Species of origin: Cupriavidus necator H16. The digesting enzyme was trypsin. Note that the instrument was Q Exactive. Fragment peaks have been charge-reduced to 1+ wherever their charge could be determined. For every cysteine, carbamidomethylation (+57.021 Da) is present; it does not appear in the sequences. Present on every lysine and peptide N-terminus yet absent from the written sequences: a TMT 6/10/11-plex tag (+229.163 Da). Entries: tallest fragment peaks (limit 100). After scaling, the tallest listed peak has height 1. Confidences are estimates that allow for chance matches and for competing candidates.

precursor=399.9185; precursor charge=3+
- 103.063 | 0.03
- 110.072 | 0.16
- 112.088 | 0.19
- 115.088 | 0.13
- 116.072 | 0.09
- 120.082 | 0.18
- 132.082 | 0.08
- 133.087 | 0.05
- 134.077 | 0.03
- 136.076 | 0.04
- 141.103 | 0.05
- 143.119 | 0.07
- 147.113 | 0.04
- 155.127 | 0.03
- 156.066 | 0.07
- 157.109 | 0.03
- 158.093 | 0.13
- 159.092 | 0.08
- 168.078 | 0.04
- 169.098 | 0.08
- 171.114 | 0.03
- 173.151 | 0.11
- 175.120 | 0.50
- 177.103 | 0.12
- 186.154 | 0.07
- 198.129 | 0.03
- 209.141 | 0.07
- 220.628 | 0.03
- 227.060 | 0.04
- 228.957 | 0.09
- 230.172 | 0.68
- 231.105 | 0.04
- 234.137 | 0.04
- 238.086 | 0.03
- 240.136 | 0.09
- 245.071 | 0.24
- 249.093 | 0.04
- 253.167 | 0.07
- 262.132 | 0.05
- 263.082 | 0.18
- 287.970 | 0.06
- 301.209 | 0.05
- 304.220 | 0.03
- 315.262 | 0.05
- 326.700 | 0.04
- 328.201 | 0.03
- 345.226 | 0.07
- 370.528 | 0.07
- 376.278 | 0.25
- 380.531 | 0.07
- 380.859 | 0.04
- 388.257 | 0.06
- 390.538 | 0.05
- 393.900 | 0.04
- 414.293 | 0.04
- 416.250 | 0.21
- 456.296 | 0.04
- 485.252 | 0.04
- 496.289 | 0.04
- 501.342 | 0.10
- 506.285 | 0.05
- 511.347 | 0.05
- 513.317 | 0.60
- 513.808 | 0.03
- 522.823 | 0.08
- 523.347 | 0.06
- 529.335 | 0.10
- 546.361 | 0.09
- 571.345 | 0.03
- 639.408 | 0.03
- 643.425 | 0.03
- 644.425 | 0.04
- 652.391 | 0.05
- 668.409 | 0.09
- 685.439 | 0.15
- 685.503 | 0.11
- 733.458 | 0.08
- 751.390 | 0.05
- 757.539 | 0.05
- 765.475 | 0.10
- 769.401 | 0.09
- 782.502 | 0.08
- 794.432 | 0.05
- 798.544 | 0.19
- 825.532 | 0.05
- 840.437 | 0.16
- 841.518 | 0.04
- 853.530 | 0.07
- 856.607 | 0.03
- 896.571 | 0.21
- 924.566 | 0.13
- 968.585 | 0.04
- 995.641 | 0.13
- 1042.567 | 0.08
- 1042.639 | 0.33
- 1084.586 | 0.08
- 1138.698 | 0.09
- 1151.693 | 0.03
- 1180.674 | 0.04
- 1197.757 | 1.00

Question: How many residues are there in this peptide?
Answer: The peptide is 8 residues long.

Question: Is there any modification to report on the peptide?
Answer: No, none to report.

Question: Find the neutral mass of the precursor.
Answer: It is 1196.734 Da, since (m/z − 1.00728) × 3 gives that value.

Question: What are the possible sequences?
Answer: WLRPAAVR
Assignment confidence: 99%

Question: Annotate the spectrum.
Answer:
ion	m/z
cleaved tag	230.17
y(5)	513.32
y(1)	175.12
b(1)	416.25
a(6)	896.57
imm R-NH3	112.09
b(3)	685.44
y(1)-NH3	158.09
b(6)	924.57
a(2)	501.34
b(2)	529.34
internal-PAA	240.14
b(3)-NH3	668.41
imm W	159.09
y(3)	345.23
b(5)	853.53
a(1)	388.26
y(6)-NH3	652.39
a(5)	825.53
y(5)-NH3	496.29
y(6)-NH3^2	326.70
y(3)-NH3	328.20
y(1)-H2O	157.11

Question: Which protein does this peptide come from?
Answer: LysR family transcriptional regulator (H16_A1020, Q0KCV9), residues 188 to 195.